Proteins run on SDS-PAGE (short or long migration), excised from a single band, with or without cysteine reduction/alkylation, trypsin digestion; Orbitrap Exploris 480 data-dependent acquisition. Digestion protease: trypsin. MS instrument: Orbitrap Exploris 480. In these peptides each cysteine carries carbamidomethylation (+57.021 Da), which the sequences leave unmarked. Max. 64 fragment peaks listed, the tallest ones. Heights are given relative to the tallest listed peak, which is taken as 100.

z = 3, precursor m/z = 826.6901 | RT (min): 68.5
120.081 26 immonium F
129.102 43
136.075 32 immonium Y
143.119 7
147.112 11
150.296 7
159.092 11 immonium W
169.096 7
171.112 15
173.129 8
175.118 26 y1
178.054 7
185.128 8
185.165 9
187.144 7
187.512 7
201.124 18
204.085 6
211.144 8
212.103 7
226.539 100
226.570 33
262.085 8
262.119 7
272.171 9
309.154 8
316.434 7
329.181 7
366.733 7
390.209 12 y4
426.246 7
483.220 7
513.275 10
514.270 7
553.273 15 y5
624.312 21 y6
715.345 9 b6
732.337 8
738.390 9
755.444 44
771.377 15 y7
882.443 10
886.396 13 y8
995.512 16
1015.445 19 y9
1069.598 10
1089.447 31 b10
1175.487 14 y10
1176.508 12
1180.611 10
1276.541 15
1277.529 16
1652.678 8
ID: DGVKWEDGSDITCEDFAYGASR (firm, 99%)
Theoretical neutral mass: 2477.0441 Da; Share of listed intensity explained: 31%; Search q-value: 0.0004; Measured neutral mass: 2477.048 Da; Order not shown by the fragments: D1-E6, D7-D10, I11-T12, G19-S21